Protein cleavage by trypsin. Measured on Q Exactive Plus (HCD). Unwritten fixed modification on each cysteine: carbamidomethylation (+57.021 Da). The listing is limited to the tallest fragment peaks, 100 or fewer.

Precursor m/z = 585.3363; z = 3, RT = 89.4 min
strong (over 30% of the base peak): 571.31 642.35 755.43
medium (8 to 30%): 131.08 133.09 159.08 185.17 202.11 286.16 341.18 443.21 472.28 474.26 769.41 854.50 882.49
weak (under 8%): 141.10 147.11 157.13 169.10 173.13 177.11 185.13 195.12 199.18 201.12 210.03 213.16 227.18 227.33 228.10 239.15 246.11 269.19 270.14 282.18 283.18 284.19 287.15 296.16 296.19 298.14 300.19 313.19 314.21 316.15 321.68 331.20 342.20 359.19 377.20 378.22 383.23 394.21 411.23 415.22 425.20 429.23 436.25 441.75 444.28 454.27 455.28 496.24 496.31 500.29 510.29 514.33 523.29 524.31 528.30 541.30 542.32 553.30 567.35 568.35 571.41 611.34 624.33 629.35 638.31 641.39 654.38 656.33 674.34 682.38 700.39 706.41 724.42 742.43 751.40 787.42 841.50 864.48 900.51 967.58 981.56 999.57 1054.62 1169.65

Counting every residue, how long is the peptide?
Length: 17 residues.

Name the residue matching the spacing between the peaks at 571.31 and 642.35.
Subtraction gives 71.04, which matches the residue mass of alanine (A) (71.04).

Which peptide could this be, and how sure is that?
SASLLLDSIVLAPPTEK
Assignment confidence: almost certain, 99%

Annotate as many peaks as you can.
a2: 131.08
internal AP-CO: 141.10
y1: 147.11
internal LA-CO: 157.13
b2: 159.08
internal AP: 169.10
internal SL-CO: 173.13
internal LA: 185.13
internal IV-CO: 185.17
internal LL-CO: 199.18
internal SL: 201.12
internal IV: 213.16
internal LL: 227.18
b3-H2O: 228.10
b3: 246.11
internal LAP: 282.18
y5²⁺: 286.16
internal PPT: 296.16
internal SLL-H2O: 296.19
internal LDS-H2O: 298.14
internal SIV: 300.19
internal SLL: 314.21
internal LDS: 316.15
y6²⁺: 321.68
a4: 331.20
b4-H2O: 341.18
internal LLD: 342.20
b4: 359.19
y3: 377.20
y7²⁺: 378.22
internal DSIV: 415.22
internal PPTE: 425.20
internal LLDS: 429.23
a5: 444.28
b5-H2O: 454.27
b5: 472.28
y4: 474.26
y5-H2O: 553.30
b6-H2O: 567.35
y5: 571.31
y6-H2O: 624.33
y6: 642.35
b7-H2O: 682.38
b7: 700.39
y7: 755.43
b8-H2O: 769.41
b8: 787.42
y8: 854.50
b9-H2O: 882.49
b9: 900.51
y9: 967.58
b10-H2O: 981.56
b10: 999.57
y10: 1054.62
y11: 1169.65

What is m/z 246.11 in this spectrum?
Ion: b3. m/z: 246.11. Corresponds to the first 3 residues (SAS), charge 1+.

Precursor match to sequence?
Compared with the calculated m/z (585.3364), the error amounts to -0.1 ppm.